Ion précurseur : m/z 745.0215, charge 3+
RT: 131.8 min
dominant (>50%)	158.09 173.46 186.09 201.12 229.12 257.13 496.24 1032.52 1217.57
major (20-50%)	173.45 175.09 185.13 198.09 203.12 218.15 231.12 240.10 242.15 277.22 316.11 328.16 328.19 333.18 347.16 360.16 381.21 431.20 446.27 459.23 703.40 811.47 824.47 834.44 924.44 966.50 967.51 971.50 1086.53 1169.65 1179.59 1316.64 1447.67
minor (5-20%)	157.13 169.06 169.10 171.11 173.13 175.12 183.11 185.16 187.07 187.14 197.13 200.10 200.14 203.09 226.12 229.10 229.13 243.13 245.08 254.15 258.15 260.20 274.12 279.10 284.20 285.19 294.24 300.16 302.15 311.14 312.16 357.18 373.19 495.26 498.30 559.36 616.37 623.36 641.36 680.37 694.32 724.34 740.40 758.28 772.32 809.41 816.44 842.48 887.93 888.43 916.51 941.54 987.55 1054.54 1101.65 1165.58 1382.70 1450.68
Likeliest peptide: NAAAMVEVMVMDHMSGLLGEK (secure)
Monoisotopic mass: 2232.0411 Da
Mass error: +0.7 ppm
Matched intensity: 36%
From protein: Putative HPr kinase/phosphorylase (hprK, Q8R5N8)
Organism: Fusobacterium nucleatum
Neutral mass: 2232.043 Da
Stretches of unproven order: N1-A2, V6-V8, G16-L18, G19-K21
Ion assignments: 158.09 [a2]; 169.06 [b2-NH3]; 186.09 [b2]; 229.13 [a3]; 240.10 [b3-NH3]; 257.13 [b3]; 258.15 [y2-H2O]; 274.12 [int AAM]; 300.16 [int LGE]; 302.15 [int AMV]; 311.14 [b4-NH3]; 328.16 [b4]; 328.19 [int VEV]; 333.18 [y3]; 360.16 [int MVE]; 373.19 [int AAMV]; 431.20 [int AMVE]; 459.23 [int MVEV]; 616.37 [y6]; 703.40 [y7]; 724.34 [y13++]; 834.44 [y8]; 887.93 [y16++]; 888.43 [y16++ isotope]; 971.50 [y9]; 1086.53 [y10]; 1217.57 [y11]; 1316.64 [y12]; 1447.67 [y13]
Further peaks fit a co-eluting peptide: IGIASQALGIAAGALDEAINYAK, 3+, precursor 744.08. Ions: 171.11 [b2]; 218.15 [y2]; 284.20 [b3]; 381.21 [y3]; 495.26 [y4]; 641.36 [b7]; 811.47 [b9]

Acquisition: This sample is of Fusobacterium nucleatum subsp. nucleatum ATCC 23726 origin. The sample: strain: ATCC 23726; material: cells; genome: NZ_CP028109.1. Enzyme: trypsin. MS2 spectra: HCD, acquired on Orbitrap Fusion.